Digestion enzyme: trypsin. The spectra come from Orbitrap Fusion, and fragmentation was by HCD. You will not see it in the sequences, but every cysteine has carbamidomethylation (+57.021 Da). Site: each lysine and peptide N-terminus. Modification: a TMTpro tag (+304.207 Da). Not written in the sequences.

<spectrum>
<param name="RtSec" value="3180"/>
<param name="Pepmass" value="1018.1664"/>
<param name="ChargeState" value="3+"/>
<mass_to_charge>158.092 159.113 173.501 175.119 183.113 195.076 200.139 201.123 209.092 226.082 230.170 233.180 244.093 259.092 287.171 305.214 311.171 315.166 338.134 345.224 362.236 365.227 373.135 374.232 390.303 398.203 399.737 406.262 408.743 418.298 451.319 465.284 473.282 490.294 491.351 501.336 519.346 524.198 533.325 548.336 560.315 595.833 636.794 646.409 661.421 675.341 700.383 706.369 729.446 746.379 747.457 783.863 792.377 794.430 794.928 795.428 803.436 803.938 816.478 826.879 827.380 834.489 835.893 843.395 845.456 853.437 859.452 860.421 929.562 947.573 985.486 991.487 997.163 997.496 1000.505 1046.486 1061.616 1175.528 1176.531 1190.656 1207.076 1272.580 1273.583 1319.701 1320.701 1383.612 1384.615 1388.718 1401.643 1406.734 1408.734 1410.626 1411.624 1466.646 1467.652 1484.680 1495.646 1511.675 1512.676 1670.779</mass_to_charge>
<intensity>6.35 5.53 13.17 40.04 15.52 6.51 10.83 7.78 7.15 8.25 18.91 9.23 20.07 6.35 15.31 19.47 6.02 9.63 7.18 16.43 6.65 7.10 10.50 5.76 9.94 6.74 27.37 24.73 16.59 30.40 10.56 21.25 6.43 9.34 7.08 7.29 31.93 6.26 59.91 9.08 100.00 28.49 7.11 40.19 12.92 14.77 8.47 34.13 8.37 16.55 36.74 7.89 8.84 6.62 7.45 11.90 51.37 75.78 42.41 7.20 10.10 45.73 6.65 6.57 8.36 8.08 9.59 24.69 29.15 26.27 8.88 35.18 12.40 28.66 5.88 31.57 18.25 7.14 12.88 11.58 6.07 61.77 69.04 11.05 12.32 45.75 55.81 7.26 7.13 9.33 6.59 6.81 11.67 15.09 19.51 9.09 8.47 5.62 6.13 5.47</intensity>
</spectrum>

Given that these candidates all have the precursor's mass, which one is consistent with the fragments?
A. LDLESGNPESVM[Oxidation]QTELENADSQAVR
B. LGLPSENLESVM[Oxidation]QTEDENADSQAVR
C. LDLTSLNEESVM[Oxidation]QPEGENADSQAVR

C

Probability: 99%
Assigned peaks: 158.092 y1-NH3; 175.119 y1; 183.113 internal SL-H2O; 201.123 internal SL; 226.082 internal NE-H2O; 244.093 internal NE; 259.092 internal EE; 305.214 tag ion; 315.166 internal SLN; 345.224 y3; 373.135 internal NEE; 390.303 a1; 418.298 b1; 473.282 y4; 533.325 b2; 560.315 y5; 636.794 y12²⁺; 646.409 b3; 675.341 y6; 729.446 b4-H2O; 746.379 y7; 747.457 b4; 816.478 b5-H2O; 834.489 b5; 843.395 y8-NH3; 860.421 y8; 929.562 b6-H2O; 947.573 b6; 1046.486 y10; 1061.616 b7; 1175.528 y11; 1190.656 b8; 1272.580 y12; 1273.583 y12+i; 1319.701 b9; 1320.701 b9+i; 1383.612 y13-NH3; 1384.615 y13-NH3+i; 1388.718 b10-H2O; 1406.734 b10